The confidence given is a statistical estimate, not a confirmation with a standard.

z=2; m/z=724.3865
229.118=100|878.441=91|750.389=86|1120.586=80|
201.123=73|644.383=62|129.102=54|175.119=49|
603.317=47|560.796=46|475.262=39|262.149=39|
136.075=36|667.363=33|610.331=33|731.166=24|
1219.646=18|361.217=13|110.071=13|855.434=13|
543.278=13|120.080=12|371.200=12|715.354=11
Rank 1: DLVK(gg)QFQNVSR (prob. 0.99)
Modified residues: a diglycine remnant of ubiquitin on K4 | Elemental formula: C62H102N20O20 | Intensity explained: 74% | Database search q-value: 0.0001
Peaks accounted for: imm(F) = 120.08 | y1+ = 175.12 | a2+ = 201.12 | b2+ = 229.12 | y2+ = 262.15 | y3+ = 361.22 | internal K(gg)Q = 371.20 | y4+ = 475.26 | y8++ = 560.80 | y5+ = 603.32 | y9++ = 610.33 | y6+ = 750.39 | y7+ = 878.44 | y8+ = 1120.59 | y9+ = 1219.65

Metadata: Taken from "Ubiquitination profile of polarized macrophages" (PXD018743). In terms of species, the sample is from Mus musculus. The sample: material: macrophages; treatment: lipopolysaccharide; extract: K-ε-GG ubiquitin remnant peptide enrichment. Enzyme: trypsin. Spectra were acquired by HCD fragmentation; the instrument was Q Exactive.